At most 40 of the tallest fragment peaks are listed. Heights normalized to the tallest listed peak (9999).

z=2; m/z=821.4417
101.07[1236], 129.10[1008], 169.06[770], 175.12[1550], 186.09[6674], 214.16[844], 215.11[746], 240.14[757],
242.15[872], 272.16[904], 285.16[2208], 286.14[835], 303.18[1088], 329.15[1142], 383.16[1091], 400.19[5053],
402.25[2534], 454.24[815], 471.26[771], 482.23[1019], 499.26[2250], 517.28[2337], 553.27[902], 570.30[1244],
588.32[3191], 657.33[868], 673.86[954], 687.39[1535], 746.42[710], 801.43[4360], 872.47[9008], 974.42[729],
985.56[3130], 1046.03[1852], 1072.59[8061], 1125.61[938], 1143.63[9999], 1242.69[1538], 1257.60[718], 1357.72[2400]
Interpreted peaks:
m/z 1143.63: y11
m/z 872.47: y8
m/z 1072.59: y10
m/z 186.09: b2
m/z 400.19: b4
m/z 801.43: y7
m/z 588.32: y5
m/z 985.56: y9
m/z 402.25: y3
m/z 1357.72: y13
m/z 517.28: y4
m/z 499.26: b5
m/z 285.16: b3
m/z 175.12: y1
m/z 1242.69: y12
m/z 687.39: y6
m/z 570.30: b6
m/z 101.07: Imm-Q
m/z 329.15: internal NVD
m/z 383.16: b4-NH3
m/z 303.18: y2
m/z 482.23: b5-NH3
m/z 1125.61: b12
m/z 272.16: internal ASL
m/z 553.27: b6-NH3
m/z 657.33: b7
m/z 286.14: internal DVA
m/z 471.26: a5
m/z 169.06: b2-NH3
m/z 215.11: internal VD
Best hit: ANVDVASLANVADVQR, 99%
PTMs: none | Formula: C68H116N22O25 | Mass error: +12.6 ppm | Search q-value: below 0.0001 | From protein: Duplicated ATPase component MtsB of energizing module of methionine-regulated ECF transporter (C122C_1589, A0ABM9V774) | Protein positions: 257-272 | Protein's organism: Leuconostoc gasicomitatum | Order not fixed by the main ion series: A1-N2

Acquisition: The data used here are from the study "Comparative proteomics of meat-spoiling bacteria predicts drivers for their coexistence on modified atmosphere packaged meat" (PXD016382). Sample details: material: bacterial cells; medium: meat simulation medium; time: exponential growth phase. Digested with trypsin. Instrument and fragmentation method: Q Exactive HF-X, HCD.